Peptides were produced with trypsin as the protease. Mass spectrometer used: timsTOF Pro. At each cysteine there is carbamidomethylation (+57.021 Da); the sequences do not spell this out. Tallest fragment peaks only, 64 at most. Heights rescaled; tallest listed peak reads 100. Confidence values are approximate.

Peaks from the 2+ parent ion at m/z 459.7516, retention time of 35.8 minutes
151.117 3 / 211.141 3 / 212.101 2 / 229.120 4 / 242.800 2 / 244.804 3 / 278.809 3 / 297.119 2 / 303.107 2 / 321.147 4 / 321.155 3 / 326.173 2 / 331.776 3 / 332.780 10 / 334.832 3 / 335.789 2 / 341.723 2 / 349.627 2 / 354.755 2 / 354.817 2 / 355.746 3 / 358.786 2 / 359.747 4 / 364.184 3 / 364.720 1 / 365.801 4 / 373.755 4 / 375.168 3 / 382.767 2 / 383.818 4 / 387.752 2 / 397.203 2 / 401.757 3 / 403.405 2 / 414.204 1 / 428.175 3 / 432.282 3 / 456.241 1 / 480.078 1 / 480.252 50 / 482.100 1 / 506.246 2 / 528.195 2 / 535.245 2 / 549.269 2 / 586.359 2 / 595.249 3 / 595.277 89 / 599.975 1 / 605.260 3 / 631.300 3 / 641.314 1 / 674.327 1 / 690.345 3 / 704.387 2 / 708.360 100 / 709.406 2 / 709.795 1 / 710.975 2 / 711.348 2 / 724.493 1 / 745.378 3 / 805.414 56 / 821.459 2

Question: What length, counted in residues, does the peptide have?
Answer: 8 residues in total.

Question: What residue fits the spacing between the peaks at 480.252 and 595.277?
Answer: Gap of 115.025 observed, consistent with residue mass 115.027 for aspartate (D).

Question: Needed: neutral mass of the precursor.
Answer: 917.489 Da, calculated as (m/z − 1.00728) × 2.

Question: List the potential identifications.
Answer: LPLDAAYR, probability 95%

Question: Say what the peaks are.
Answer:
ion	m/z
b2	211.141
y2-NH3	321.155
int(PLDA)	397.203
y4	480.252
y5	595.277
int(PLDAAY)	631.300
y6-H2O	690.345
y6	708.360
y7	805.414